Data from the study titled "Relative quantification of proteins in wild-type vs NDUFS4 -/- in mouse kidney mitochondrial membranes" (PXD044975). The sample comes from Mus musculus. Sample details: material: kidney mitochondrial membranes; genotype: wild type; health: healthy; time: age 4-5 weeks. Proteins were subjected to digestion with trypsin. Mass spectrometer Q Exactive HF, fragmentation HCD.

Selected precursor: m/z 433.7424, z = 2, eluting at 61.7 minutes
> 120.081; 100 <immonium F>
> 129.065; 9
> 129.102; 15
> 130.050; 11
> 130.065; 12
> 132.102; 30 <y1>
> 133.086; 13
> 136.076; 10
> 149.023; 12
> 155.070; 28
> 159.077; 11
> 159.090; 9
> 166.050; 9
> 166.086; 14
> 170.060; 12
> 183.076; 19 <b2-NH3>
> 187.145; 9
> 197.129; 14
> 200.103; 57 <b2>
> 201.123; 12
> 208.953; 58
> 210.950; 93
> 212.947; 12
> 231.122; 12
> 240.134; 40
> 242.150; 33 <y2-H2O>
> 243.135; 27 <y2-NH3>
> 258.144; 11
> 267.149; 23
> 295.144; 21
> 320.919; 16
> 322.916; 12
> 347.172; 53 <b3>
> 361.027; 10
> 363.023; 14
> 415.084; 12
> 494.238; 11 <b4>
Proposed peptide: AQFFLQL
How sure: good, 90%
Elemental formula: C43H63N9O10
Backbone bonds with an ion: 4 of 6
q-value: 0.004
Protein match: ER membrane protein complex subunit 1 (Emc1, Q8C7X2)
Residues: 290-296
Organism: Mus musculus
Precursor neutral mass: 865.470 Da
Termini: one end was not made by the enzyme
Residues whose order the peaks leave open: A1-Q2, L5-Q6